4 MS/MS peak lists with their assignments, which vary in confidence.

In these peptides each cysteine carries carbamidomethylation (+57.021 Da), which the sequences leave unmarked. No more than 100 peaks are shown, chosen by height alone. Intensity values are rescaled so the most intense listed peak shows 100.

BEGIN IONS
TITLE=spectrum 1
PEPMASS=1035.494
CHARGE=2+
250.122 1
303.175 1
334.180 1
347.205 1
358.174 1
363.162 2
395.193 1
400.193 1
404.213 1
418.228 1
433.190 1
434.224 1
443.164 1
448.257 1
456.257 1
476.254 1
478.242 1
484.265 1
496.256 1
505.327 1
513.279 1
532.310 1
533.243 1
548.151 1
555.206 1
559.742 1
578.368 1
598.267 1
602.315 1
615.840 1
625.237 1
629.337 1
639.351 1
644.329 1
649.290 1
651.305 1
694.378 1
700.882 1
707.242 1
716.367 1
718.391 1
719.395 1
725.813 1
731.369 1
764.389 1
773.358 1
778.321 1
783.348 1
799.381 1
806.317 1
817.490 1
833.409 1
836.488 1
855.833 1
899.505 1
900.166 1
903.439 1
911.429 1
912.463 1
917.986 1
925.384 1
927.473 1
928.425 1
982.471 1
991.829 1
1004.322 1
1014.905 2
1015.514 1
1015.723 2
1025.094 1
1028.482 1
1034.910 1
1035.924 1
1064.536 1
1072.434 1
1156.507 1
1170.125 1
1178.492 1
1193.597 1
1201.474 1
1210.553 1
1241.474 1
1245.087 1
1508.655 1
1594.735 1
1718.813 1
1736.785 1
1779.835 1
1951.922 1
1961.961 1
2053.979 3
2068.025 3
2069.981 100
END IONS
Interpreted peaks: 2069.98 (precursor), 363.16 (b3), 1594.74 (y13), 476.25 (b4), 602.32 (y5), 448.26 (a4), 1951.92 (y16-NH3), 833.41 (b7), 731.37 (y6), 456.26 (y4-NH3), 718.39 (b6), 1210.55 (b10), 911.43 (y15^2)
Top hit: TFNIKNDFTEEEEAQVR, 60%

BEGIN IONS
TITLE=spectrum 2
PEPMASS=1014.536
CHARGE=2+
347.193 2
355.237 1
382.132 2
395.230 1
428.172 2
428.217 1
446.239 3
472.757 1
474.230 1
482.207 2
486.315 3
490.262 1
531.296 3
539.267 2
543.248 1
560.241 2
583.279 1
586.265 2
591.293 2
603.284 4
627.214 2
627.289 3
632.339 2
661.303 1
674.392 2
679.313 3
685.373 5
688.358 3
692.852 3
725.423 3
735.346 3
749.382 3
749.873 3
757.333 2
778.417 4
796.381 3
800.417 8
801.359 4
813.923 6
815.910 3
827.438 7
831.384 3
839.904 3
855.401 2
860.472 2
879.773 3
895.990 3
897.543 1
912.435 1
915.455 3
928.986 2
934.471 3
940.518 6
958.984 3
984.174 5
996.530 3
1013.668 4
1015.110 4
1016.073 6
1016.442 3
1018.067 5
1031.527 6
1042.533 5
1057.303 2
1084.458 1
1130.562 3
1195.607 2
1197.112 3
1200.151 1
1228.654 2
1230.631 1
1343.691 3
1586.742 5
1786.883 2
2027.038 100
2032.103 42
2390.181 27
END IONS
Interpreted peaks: 800.42 (b7), 940.52 (y16-NH3^2), 1042.53 (b9), 685.37 (y5), 1343.69 (b12), 1228.65 (y10), 1230.63 (b11)
Top hit: MEEAILLNQTSLVTYFR, 60%

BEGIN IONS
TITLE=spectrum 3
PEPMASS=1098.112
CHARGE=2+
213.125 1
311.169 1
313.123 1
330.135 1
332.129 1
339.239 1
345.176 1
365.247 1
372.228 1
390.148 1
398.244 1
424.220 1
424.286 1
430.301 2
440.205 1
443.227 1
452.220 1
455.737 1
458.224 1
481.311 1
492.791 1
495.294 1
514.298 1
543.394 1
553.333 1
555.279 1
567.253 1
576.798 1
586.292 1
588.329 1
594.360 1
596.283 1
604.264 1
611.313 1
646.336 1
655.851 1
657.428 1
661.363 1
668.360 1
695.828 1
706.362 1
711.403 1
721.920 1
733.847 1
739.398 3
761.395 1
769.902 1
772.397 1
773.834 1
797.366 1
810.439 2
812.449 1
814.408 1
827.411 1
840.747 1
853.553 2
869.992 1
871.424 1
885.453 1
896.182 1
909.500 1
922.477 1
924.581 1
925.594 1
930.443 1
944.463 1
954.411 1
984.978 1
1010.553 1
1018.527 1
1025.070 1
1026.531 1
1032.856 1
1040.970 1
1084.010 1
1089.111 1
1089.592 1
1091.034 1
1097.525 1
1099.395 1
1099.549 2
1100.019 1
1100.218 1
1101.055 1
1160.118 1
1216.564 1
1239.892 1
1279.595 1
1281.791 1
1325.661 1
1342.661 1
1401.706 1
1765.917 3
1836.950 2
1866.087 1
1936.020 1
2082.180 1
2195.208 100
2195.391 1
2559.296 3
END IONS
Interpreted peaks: 2195.21 (precursor), 739.40 (b7), 1765.92 (b17), 1836.95 (b18), 853.55 (y8), 430.30 (y4), 810.44 (b8), 668.36 (b6), 909.50 (b9), 1866.09 (y18), 458.22 (b4), 657.43 (y6), 555.28 (b5), 1089.59 (precursor-NH3^2), 2082.18 (y20), 1936.02 (b19), 1010.55 (b10), 769.90 (b15^2), 924.58 (y9), 711.40 (a7), 1089.11 (precursor-H2O^2), 1342.66 (b13)
Top hit: [+42.0106]-ASEKPLAAVTCTAPVNIAVIK, 90%
Chemical formula: C97H167N25O30S
Theoretical neutral mass: 2194.2031 Da
Cleavages seen: 15 of 20

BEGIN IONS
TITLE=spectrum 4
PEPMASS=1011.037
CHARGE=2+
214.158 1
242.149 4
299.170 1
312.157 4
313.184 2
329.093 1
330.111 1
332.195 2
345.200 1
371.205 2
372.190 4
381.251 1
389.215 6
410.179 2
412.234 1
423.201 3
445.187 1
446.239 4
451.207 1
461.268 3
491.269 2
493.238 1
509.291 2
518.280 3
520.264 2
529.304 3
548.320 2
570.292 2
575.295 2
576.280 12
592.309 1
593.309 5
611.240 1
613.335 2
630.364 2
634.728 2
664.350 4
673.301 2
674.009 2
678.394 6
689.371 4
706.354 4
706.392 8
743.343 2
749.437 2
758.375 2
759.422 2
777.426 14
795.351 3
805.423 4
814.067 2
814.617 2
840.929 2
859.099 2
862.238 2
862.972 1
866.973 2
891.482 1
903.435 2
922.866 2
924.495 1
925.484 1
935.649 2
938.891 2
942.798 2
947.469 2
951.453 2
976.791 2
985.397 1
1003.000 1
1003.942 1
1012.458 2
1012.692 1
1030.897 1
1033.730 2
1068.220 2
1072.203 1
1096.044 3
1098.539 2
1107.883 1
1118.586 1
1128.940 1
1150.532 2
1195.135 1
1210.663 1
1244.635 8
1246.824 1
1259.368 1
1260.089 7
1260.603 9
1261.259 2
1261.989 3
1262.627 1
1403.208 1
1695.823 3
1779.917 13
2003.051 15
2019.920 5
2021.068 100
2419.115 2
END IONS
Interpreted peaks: 2021.07 (precursor), 777.43 (b7), 1779.92 (y16), 576.28 (b5-NH3), 1244.64 (y11), 706.39 (b6), 678.39 (a6), 389.22 (b3), 593.31 (b5), 805.42 (y7), 372.19 (b3-NH3), 706.35 (y6), 689.37 (b6-NH3), 242.15 (b2), 518.28 (b4-H2O), 461.27 (y4), 575.30 (b5-H2O), 759.42 (b7-H2O), 371.21 (b3-H2O), 313.18 (internal VVN), 592.31 (y5), 214.16 (a2)
Top hit: QIFFGLAPGWVVNMADKK, 99%
Chemical formula: C96H145N23O23S
Theoretical neutral mass: 2020.0604 Da
Cleavages seen: 9 of 17

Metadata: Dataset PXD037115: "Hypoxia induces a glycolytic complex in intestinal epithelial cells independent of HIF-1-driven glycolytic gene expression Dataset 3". The origin of the sample is Homo sapiens. Digestion of the proteins employed trypsin. Note that the instrument was Q Exactive. Charge deconvolution was applied to those fragments whose charge was readable.